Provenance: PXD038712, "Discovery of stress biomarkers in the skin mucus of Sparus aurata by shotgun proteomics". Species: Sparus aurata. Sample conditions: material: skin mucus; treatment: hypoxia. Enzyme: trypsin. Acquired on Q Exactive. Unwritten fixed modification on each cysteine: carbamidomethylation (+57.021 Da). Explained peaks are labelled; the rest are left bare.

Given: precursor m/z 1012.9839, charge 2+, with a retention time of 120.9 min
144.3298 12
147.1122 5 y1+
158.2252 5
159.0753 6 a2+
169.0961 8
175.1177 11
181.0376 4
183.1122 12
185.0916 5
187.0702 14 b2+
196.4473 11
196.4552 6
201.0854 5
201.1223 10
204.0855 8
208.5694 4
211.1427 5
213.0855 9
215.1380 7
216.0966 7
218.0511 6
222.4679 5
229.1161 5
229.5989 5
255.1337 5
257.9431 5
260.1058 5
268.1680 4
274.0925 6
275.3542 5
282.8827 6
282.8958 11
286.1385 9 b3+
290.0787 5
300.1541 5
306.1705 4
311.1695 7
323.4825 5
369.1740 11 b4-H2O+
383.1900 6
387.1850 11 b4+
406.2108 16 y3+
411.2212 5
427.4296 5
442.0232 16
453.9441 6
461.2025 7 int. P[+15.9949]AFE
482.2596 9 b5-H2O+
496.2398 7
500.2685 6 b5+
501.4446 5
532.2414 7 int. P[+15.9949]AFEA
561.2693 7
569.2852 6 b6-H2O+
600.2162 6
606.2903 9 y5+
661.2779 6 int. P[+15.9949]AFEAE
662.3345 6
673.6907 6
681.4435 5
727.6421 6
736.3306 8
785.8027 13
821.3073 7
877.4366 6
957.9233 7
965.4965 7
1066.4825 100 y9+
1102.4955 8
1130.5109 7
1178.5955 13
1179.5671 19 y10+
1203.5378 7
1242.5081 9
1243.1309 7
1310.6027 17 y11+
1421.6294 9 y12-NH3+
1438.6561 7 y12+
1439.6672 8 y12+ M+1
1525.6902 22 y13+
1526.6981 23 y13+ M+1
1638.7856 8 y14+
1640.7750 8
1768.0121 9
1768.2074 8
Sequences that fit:
1. GEVTLSQMIP[+15.9949]AFEAECVK - 95%
Mods: oxidation on P10; Chemical formula: C87H141N21O30S2; Calculated mass: 2023.9595 Da; Backbone bonds with an ion: 11 of 17; Neutral mass: 2023.953 Da; Stretches of unproven order: G1-E2, P10-E13, A14-E15, C16-V17